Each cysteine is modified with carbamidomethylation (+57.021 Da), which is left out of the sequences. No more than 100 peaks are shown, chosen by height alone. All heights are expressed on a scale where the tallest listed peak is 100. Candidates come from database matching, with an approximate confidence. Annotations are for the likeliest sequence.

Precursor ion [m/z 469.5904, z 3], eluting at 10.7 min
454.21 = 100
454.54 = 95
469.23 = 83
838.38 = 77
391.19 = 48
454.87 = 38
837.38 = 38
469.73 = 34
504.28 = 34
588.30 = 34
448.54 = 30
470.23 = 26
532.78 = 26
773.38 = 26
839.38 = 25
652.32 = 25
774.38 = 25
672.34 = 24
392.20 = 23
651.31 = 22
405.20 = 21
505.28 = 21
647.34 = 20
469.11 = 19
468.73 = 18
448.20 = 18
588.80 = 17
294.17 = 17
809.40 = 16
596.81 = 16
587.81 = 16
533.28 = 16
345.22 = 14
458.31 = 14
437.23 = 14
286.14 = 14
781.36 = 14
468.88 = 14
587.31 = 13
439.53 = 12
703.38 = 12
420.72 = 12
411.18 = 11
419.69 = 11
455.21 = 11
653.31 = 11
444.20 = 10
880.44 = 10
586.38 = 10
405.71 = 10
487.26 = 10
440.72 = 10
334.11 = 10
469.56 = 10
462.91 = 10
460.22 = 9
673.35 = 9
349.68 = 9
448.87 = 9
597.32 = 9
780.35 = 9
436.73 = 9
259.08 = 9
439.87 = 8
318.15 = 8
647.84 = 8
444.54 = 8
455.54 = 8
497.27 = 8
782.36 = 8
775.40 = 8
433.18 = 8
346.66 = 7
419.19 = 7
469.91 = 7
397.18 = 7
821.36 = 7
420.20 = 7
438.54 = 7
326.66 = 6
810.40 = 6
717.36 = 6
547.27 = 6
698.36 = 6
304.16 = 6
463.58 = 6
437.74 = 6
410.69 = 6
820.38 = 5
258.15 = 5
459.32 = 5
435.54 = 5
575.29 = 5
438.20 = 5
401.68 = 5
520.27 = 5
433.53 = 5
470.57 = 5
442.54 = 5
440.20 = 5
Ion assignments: 487.26 y5, 672.34 y7, 809.40 y8, 405.20 y8 2+, 880.44 y9, 440.72 y9 2+, 497.27 y10 2+, 532.78 y11 2+, 596.81 y12 2+, 647.34 y13 2+, 587.81 y12-H2O 2+, 588.30 y12-NH3 2+, 405.71 y8 2+ 13C, 533.28 y11 2+ 13C, 588.80 y12-NH3 2+ 13C, 597.32 y12 2+ 13C, 647.84 y13 2+ 13C, 673.35 y7 13C, 810.40 y8 13C
Likeliest peptide: LTQALAHGQGASPR
Match probability: 99%
Also possible: none
Chemical formula: C59H99N21O19
Calculated mass: 1405.7426 Da
Mass error: +4.8 ppm
Bonds covered: 8 of 13
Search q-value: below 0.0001
Protein: Polyketide synthase type I (MXAN_4298, Q1D4F0)
Taxon: Myxococcus xanthus
Measured neutral mass: 1405.749 Da
Apparently also in the isolation window: VGEM(+15.99)ISER, charge 2, m/z 468.73; its peaks: 286.14 b3, 304.16 y2, 391.19 y3, 433.18 b4, 504.28 y4, 651.31 y5, 780.35 y6, 837.38 y7

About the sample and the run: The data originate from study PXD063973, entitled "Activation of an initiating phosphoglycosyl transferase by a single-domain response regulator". Sample: Myxococcus xanthus DK 1622. Conditions of this sample: strain: DK1622 background; material: cells. Proteins were proteolysed with trypsin. Measured on Orbitrap Exploris 480 (HCD).